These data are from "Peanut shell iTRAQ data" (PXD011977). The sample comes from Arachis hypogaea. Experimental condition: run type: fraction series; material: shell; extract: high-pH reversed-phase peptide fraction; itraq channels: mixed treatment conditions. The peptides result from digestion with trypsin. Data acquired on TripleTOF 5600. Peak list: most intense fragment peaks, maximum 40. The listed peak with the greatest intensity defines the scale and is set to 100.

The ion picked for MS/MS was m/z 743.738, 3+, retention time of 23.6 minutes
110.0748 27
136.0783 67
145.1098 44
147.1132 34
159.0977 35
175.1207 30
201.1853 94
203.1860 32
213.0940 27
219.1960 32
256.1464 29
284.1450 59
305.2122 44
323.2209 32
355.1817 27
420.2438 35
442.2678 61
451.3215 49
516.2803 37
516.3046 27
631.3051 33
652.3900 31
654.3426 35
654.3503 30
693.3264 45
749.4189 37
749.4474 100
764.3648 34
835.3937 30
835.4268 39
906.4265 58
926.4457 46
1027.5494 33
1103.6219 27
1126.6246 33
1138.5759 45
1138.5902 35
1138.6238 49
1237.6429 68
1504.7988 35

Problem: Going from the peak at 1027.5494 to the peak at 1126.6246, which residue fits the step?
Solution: Subtraction gives 99.0752, which matches the residue mass of valine (V) (99.0684).

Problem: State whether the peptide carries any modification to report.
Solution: Yes, it has an iTRAQ 8-plex tag on the N-terminus and an iTRAQ 8-plex tag on K15.

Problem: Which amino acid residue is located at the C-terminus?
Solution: K = lysine.

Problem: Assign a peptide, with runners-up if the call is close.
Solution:
- [+304.2054]-HPDPYIVPWAPGGSK[+304.2054], 99%

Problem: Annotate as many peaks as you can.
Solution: 451.3215 (y1), 652.3900 (y4), 749.4474 (y5), 1103.6219 (y8), 442.2678 (b1), 654.3503 (b3), 1027.5494 (b6), 1126.6246 (b7), 136.0783 (Y immonium), 305.2122 (cleaved tag)